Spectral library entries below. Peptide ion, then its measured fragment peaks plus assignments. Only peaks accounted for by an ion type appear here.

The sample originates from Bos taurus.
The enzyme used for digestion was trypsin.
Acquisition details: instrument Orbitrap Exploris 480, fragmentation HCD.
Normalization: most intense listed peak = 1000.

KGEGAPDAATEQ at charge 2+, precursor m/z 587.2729
[129.066, 95] [y1-H2O] | [130.050, 604] [y1-NH3] | [147.076, 1000] [y1] | [226.118, 62] [GAP internal]
[258.108, 459] [y2-H2O] | [259.092, 63] [y2-NH3] | [276.118, 74] [y2] | [284.124, 124] [APD internal]
[355.160, 79] [b4-NH3] | [377.166, 70] [y3] | [415.229, 72] [a5] | [443.224, 233] [b5]
[655.304, 227] [b7] | [726.342, 292] [b8] | [769.382, 82] [a9] | [797.379, 294] [b9]
[880.416, 267] [b10-H2O] | [898.426, 162] [b10] | [1009.458, 72] [b11-H2O] | [1027.469, 151] [b11]
Probability: 99%

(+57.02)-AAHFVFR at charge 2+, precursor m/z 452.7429
[110.071, 1000] [imm. H] | [112.087, 115] [imm. R-NH3] | [120.081, 521] [imm. F] | [158.092, 130] [y1-NH3]
[172.108, 716] [a2] | [175.119, 567] [y1] | [200.103, 128] [b2] | [305.161, 131] [y2-NH3]
[353.195, 539] [y5^2] | [388.714, 113] [y6^2] | [421.256, 259] [y3] | [568.324, 938] [y4]
[705.383, 818] [y5] | [776.420, 255] [y6]
Probability: 85%

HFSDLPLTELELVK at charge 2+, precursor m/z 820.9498
[110.071, 1000] [imm. H] | [120.081, 306] [imm. F] | [129.102, 297] [y1-H2O] | [130.086, 135] [y1-NH3]
[147.113, 307] [y1] | [246.182, 124] [y2] | [257.139, 553] [a2] | [285.134, 763] [b2]
[441.233, 91] [PLTE internal] | [487.194, 264] [b4] | [488.306, 112] [y4] | [572.282, 135] [a5]
[600.277, 283] [b5] | [683.362, 186] [PLTELE internal] | [810.414, 127] [b7] | [1040.506, 331] [b9]
[1041.625, 346] [y9] | [1154.700, 111] [y10] | [1282.639, 192] [b11] | [1356.761, 387] [y12]
[1395.711, 97] [b12] | [1503.832, 139] [y13]
Probability: 99%